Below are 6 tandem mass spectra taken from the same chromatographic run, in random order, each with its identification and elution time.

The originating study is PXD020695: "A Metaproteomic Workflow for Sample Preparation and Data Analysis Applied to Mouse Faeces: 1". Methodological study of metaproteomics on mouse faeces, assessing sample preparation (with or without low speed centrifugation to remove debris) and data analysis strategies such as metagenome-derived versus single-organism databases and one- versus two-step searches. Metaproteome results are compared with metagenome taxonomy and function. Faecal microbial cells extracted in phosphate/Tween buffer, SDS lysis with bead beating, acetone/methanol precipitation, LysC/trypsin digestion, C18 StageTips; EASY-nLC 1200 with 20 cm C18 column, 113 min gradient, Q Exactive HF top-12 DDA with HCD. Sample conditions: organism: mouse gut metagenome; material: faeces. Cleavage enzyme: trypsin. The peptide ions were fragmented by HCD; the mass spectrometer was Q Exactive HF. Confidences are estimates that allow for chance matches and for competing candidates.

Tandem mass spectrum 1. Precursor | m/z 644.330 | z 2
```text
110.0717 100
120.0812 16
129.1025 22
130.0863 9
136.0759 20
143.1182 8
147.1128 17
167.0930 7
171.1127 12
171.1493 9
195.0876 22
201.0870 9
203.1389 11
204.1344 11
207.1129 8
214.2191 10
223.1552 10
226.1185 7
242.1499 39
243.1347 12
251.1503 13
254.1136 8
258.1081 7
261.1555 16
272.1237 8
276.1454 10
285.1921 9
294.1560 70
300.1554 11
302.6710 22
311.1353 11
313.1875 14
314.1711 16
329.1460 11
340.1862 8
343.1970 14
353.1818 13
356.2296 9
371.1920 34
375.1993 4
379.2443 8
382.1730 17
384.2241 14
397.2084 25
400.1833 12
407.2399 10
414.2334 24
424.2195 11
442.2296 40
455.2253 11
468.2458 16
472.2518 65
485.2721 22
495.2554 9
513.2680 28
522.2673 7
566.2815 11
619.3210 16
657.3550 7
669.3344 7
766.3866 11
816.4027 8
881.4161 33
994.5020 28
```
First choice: VGHLDFFPNGGK
Assignment confidence: firm, 99%
Ions assigned:
y1 +K	147.1128
y2 +G	204.1344
y3 +G	261.1555
y4 +N	375.1993
y5 +P	472.2518
y6 +F	619.3210
y7 +F	766.3866
y8 +D	881.4161
y9 +L	994.5020
y10++ +H	566.2815
b3 +VGH	294.1560
b4 +L	407.2399
b5 +D	522.2673
b6 +F	669.3344
b7 +F	816.4027
y1-NH3	130.0863
y5-NH3	455.2253
b3-H2O	276.1454
a2	129.1025
a4	379.2443
internal GH-CO	167.0930
internal GH	195.0876
internal HL-CO	223.1552
internal HL	251.1503
imm H	110.0717
imm F	120.0812
RT (min): 51.1

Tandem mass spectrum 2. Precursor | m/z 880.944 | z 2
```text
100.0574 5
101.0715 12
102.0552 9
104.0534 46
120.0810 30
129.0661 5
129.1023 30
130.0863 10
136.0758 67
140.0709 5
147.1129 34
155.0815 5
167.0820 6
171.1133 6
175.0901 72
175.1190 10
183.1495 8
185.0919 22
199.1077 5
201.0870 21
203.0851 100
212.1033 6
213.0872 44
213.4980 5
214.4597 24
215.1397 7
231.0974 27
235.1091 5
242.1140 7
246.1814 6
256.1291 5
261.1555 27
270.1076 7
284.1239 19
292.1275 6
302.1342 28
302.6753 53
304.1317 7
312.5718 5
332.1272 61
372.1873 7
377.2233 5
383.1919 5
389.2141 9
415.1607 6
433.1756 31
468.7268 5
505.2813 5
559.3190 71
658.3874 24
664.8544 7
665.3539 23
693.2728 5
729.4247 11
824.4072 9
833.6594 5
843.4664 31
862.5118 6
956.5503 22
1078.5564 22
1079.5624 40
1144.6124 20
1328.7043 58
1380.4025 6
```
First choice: MAETPSGMLNAVGLQNK
Assignment confidence: firm, 99%
Ions assigned:
y1 +K	147.1129
y2 +N	261.1555
y3 +Q	389.2141
y5 +GL	559.3190
y6 +V	658.3874
y7 +A	729.4247
y8 +N	843.4664
y9 +L	956.5503
y11 +GM	1144.6124
y13 +PS	1328.7043
y13++	664.8544
b2 +MA	203.0851
b3 +E	332.1272
b4 +T	433.1756
y1-H2O	129.1023
y1-NH3	130.0863
y3-NH3	372.1873
b4-H2O	415.1607
a2	175.0901
a3	304.1317
internal PS-H2O	167.0820
internal AV	171.1133
internal PS	185.0919
internal TP	199.1077
internal AE	201.0870
internal ET-H2O	213.0872
internal ET	231.0974
internal PSG	242.1140
internal AET-H2O	284.1239
internal AET	302.1342
imm Q	101.0715
imm E	102.0552
imm M	104.0534
RT (min): 76.1

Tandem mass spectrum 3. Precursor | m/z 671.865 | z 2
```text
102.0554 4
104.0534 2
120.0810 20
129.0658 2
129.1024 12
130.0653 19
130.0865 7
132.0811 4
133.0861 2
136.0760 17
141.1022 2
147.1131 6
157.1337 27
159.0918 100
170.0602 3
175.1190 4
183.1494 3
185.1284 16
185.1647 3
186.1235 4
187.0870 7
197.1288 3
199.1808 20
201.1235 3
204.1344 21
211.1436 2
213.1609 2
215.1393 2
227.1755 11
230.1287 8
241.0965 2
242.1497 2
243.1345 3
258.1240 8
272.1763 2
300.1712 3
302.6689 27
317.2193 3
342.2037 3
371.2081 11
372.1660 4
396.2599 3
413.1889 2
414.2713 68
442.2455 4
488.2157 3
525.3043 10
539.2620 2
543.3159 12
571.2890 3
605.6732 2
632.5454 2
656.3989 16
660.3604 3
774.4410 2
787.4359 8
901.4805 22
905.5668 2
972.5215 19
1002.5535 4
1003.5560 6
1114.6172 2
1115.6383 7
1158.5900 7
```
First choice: ALWANMLEPLGK
Assignment confidence: firm, 99%
Ions assigned:
y1 +K	147.1131
y2 +G	204.1344
y3 +L	317.2193
y4 +P	414.2713
y5 +E	543.3159
y6 +L	656.3989
y7 +M	787.4359
y8 +N	901.4805
y9 +A	972.5215
y10 +W	1158.5900
b2 +AL	185.1284
b3 +W	371.2081
b4 +A	442.2455
y1-H2O	129.1024
y1-NH3	130.0865
y2-H2O	186.1235
y4-H2O	396.2599
y5-H2O	525.3043
y10-NH3++	571.2890
b5-NH3	539.2620
a2	157.1337
internal PL-CO	183.1494
internal PL	211.1436
internal LE-CO	215.1393
internal WA-CO	230.1287
internal LE	243.1345
internal WA	258.1240
internal LW-CO	272.1763
internal LW	300.1712
internal WAN	372.1660
internal NMLE	488.2157
imm E	102.0554
imm M	104.0534
imm W	159.0918
RT (min): 104.5

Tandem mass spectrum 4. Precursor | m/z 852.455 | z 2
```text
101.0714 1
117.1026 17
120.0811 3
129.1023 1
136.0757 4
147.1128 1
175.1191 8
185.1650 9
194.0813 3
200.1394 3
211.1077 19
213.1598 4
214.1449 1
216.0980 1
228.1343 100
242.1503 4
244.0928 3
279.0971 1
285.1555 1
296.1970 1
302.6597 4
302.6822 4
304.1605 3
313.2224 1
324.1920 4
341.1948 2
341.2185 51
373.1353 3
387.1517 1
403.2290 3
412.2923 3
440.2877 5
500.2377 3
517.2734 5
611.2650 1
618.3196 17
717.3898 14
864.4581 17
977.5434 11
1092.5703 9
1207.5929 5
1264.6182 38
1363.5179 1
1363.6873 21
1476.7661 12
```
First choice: VQLVGDDLFVTNVER
Assignment confidence: firm, 99%
Ions assigned:
y1 +R	175.1191
y2 +E	304.1605
y3 +V	403.2290
y4 +N	517.2734
y5 +T	618.3196
y6 +V	717.3898
y7 +F	864.4581
y8 +L	977.5434
y9 +D	1092.5703
y10 +D	1207.5929
y11 +G	1264.6182
y12 +V	1363.6873
y13 +L	1476.7661
b2 +VQ	228.1343
b3 +L	341.2185
b4 +V	440.2877
b2-NH3	211.1077
b3-NH3	324.1920
a2	200.1394
a3	313.2224
a4	412.2923
internal LV-CO	185.1650
internal LV	213.1598
internal TN	216.0980
internal QL	242.1503
internal VGDD	387.1517
imm Q	101.0714
imm F	120.0811
RT (min): 90.5

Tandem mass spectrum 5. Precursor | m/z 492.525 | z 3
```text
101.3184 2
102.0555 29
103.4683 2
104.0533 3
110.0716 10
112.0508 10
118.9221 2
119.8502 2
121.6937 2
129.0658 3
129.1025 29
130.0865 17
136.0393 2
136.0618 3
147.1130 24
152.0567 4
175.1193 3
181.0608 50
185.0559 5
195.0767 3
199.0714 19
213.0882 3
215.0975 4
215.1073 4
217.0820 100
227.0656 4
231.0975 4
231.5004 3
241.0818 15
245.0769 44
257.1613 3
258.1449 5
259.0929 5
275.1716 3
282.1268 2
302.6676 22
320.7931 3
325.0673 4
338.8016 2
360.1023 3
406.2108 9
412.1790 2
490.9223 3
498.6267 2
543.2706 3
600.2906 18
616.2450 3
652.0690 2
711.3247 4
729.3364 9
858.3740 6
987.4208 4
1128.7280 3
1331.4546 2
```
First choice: DEDEEEEGHMQK
Assignment confidence: firm, 99%
Ions assigned:
y1 +K	147.1130
y2 +Q	275.1716
y3 +M	406.2108
y4 +H	543.2706
y5 +G	600.2906
y6 +E	729.3364
y7 +E	858.3740
y8 +E	987.4208
y10++ +DE	616.2450
b2 +DE	245.0769
b3 +D	360.1023
y1-H2O	129.1025
y1-NH3	130.0865
y2-H2O	257.1613
y2-NH3	258.1449
y6-H2O	711.3247
b2-H2O	227.0656
a2	217.0820
internal EE-CO	231.0975
internal EE-H2O	241.0818
internal EE	259.0929
imm E	102.0555
imm M	104.0533
imm H	110.0716
RT (min): 8.2

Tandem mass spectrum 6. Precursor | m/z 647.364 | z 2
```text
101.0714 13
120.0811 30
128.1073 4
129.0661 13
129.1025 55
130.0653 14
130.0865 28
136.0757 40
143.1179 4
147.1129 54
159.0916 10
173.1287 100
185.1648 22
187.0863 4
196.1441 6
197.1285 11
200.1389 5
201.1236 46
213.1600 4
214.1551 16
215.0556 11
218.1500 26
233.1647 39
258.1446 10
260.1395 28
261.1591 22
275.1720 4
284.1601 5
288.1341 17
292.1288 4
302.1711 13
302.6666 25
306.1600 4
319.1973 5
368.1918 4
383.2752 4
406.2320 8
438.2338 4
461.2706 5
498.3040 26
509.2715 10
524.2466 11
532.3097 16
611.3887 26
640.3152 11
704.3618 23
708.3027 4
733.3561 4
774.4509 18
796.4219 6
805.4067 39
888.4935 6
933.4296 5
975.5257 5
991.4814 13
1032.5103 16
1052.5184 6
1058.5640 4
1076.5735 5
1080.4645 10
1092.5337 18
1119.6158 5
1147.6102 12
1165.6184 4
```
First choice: RLIDIYNSTAK
Assignment confidence: firm, 99%
Ions assigned:
y1 +K	147.1129
y2 +A	218.1500
y3 +T	319.1973
y4 +S	406.2320
y7 +IYN	796.4219
b3 +RLI	383.2752
b4 +D	498.3040
b5 +I	611.3887
b6 +Y	774.4509
b7 +N	888.4935
b8 +S	975.5257
b9 +T	1076.5735
b10 +A	1147.6102
y1-H2O	129.1025
y1-NH3	130.0865
y2-H2O	200.1389
y2-NH3	201.1236
y3-NH3	302.1711
b9-H2O	1058.5640
a10	1119.6158
imm Y	136.0757
RT (min): 37.3